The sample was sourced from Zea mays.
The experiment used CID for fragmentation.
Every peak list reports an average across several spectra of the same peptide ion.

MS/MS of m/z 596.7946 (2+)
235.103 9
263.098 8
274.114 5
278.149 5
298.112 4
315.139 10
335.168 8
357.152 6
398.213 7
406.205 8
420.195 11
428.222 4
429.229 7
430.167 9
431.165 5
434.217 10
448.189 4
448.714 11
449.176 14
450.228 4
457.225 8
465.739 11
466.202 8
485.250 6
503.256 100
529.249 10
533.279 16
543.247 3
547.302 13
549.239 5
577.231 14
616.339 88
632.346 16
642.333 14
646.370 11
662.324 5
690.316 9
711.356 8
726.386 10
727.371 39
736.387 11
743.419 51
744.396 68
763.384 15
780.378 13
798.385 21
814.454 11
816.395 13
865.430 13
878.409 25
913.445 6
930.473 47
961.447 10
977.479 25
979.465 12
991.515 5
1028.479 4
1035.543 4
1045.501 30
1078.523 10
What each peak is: 278.149 y2 +MK, 335.168 y3 +G, 406.205 y4 +A, 503.256 y5 +P, 616.339 y6 +L, 744.396 y7 +Q, 930.473 y8 +W, 465.739 y8^2, 1045.501 y9 +D, 263.098 b2 +FD, 449.176 b3 +W, 577.231 b4 +Q, 690.316 b5 +L, 727.371 y7-17, 913.445 y8-17, 457.225 y8-17^2, 431.165 b3-18, 235.103 a2, 549.239 a4, 662.324 a5, 315.139 int(WQ), 357.152 int(PAGM), 428.222 int(WQL), 430.167 int(DWQ), 543.247 int(DWQL)
Rank 1: FDWQLPAGMK, near certain
Elemental formula: C56H81N13O14S | Bond coverage: 8 of 9 | Source protein: indole-2-monooxygenase (CYP71C4, Q43257) | Residues the ladder does not order: M9-K10